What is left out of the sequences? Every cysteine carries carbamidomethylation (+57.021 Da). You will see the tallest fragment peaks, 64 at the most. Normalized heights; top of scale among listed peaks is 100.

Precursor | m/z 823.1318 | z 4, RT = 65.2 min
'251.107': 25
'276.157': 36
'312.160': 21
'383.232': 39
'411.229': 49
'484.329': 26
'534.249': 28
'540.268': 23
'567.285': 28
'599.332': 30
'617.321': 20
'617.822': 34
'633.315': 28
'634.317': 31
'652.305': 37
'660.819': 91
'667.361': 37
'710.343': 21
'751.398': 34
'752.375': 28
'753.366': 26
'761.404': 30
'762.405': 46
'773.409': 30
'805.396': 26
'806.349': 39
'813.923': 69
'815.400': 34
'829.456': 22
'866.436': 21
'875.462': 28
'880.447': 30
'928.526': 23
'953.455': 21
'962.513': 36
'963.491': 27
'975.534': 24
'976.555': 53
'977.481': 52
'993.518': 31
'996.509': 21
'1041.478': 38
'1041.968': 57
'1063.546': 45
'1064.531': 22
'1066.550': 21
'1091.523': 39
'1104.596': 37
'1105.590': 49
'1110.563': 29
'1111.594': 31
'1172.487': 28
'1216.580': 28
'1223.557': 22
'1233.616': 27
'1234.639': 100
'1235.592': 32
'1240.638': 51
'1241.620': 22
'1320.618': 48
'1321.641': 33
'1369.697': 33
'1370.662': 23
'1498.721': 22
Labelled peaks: 1063.546 is y10, 1223.557 is y11, 1320.618 is y12, 660.819 is y12++, 829.456 is y8-H2O, 652.305 is b8-H2O
Match: ANDGGLAAGAPAMHMASYGPEPCTDNSDSLIAK, probability 60%

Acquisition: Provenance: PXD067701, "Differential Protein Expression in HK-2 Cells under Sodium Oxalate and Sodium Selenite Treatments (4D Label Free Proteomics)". The sample is from Homo sapiens. Sample conditions: strain: HK-2; material: cells. Enzyme: trypsin. Spectra from Q Exactive, fragmentation method HCD.